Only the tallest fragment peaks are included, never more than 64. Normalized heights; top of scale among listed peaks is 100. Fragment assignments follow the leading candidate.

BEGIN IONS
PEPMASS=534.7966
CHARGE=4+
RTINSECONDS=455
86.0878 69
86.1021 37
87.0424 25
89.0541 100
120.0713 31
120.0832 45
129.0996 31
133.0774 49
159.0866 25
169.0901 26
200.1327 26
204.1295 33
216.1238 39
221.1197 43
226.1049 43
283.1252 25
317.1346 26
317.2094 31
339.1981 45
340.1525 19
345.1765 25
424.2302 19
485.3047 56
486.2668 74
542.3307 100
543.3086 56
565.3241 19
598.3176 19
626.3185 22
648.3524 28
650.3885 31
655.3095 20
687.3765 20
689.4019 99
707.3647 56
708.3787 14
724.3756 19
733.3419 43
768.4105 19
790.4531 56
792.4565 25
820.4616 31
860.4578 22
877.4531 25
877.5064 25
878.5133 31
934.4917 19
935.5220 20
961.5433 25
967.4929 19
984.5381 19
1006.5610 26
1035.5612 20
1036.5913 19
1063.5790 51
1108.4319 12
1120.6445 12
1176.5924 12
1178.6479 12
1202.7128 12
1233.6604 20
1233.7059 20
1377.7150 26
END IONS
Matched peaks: 485.3047: y5+ | 542.3307: y6+ +G | 689.4019: y7+ +F | 790.4531: y8+ +T | 820.4616: b8+ | 877.5064: b9+ +G | 1063.5790: b10+ +W | 1233.6604: b12+ +LG | 860.4578: b9-NH3+ | 120.0832: immonium F
Candidate: NLIHATGLGWLGITFGPAIGK 90%
PTMs: none; Monoisotopic mass: 2135.1891 Da; Precursor neutral mass: 2135.157 Da; Order not fixed by the main ion series: N1-L8, L11-G12, P17-K21

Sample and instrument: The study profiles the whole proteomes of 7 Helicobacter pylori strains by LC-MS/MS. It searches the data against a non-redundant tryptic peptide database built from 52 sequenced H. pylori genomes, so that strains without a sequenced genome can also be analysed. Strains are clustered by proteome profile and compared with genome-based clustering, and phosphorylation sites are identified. Conditions of this sample: organism: Helicobacter pylori. Protease for the digest: trypsin.